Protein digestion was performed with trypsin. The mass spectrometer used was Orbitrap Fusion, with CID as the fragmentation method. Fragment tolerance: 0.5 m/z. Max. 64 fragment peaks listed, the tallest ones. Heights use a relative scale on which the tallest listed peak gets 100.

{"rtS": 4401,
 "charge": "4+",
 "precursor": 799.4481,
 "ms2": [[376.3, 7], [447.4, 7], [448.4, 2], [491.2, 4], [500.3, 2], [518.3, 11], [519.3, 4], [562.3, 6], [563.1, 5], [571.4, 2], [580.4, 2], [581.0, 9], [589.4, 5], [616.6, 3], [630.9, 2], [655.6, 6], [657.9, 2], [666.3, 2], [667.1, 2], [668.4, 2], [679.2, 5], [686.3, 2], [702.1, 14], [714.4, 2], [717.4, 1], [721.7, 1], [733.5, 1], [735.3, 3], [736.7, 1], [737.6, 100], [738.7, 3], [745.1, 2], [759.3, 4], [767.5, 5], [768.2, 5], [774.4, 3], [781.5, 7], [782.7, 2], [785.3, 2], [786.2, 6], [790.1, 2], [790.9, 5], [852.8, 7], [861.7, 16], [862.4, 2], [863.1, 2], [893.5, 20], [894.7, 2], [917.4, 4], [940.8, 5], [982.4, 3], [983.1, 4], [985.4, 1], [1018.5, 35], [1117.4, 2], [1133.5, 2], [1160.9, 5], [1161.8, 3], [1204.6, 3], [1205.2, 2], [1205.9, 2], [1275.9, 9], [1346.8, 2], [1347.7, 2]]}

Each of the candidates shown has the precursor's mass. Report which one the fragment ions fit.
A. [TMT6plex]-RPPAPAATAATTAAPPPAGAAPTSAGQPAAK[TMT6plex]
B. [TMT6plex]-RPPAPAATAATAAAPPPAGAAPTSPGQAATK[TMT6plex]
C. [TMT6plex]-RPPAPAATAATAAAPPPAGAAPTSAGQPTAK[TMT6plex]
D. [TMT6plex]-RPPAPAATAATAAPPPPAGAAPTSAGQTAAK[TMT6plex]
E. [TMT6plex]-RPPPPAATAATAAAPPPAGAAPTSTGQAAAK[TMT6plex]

E.

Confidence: almost certain, 99%
Assigned peaks:
376.3: y1
447.4: y2
448.4: y2 13C
518.3: y3
519.3: y3 13C
581.0: y10++
589.4: y4
702.1: b13++
737.6: b14++
786.2: b15++
861.7: y17++
1018.5: y21++ or b21++